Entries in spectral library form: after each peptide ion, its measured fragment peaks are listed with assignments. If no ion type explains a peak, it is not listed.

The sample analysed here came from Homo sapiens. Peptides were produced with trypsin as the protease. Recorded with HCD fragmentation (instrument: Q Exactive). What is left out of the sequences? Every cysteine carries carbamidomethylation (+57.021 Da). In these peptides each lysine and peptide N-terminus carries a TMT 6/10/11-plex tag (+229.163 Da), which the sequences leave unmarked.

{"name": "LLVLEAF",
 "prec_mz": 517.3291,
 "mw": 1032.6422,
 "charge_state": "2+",
 "ions": [[102.055,169,"Imm-E"],[120.081,999,"Imm-F"],[166.086,867,"y1"],[230.170,108,"tag ion"],[343.253,311,"b1"],[456.338,651,"b2"],[555.407,950,"b3"],[668.492,588,"b4"],[797.530,148,"b5"]]}
How sure: very high

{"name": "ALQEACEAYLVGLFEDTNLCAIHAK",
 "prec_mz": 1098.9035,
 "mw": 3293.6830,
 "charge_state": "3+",
 "ions": [[102.055,104,"Imm-E"],[110.071,139,"Imm-H"],[120.081,168,"Imm-F"],[133.043,109,"Imm-C(cam)"],[136.075,726,"Imm-Y"],[230.170,262,"tag ion"],[277.118,78,"internal-FE"],[290.080,165,"internal-CE"],[292.689,116,"y3^2"],[301.207,124,"b1"],[361.117,160,"internal-EAC"],[376.275,438,"y1"],[414.291,143,"b2"],[447.312,630,"y2"],[542.349,234,"b3"],[584.371,999,"y3"],[671.392,378,"b4"],[697.455,253,"y4"],[742.429,577,"b5"],[768.494,231,"y5"],[902.459,205,"b6"],[928.523,276,"y6"],[1031.502,344,"b7"],[1041.606,105,"y7"],[1102.539,770,"b8"],[1265.602,430,"b9"],[1371.719,76,"y10"],[1378.686,209,"b10"],[1477.755,128,"b11"],[1647.844,93,"precursor^2"]]}
How sure: very high

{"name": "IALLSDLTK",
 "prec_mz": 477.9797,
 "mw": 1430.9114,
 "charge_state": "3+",
 "ions": [[183.113,29,"internal-LS-H2O"],[201.124,134,"internal-LS"],[203.067,31,"internal-SD"],[230.171,506,"tag ion"],[315.261,107,"a1"],[343.256,239,"b1"],[376.277,751,"y1"],[414.293,793,"b2"],[499.381,88,"a3"],[527.377,999,"b3"],[572.394,31,"y3-H2O"],[590.408,175,"y3"],[640.460,197,"b4"],[705.437,53,"y4"],[709.477,79,"b5-H2O"],[727.489,103,"b5"],[842.522,394,"b6"]]}
How sure: very high

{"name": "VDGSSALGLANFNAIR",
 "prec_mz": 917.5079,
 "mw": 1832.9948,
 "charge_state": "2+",
 "ions": [[120.081,194,"Imm-F"],[175.119,261,"y1"],[230.170,999,"tag ion"],[301.243,135,"a1"],[329.240,136,"b1"],[444.266,272,"b2"],[588.320,70,"b4"],[675.356,71,"b5"],[746.388,142,"b6"],[859.480,97,"b7"],[908.504,89,"precursor-H2O^2"],[975.540,106,"y9"],[1029.583,79,"b9"],[1088.626,70,"y10"],[1100.613,65,"b10"],[1390.747,277,"y14"],[1505.771,127,"y15"]]}
How sure: very high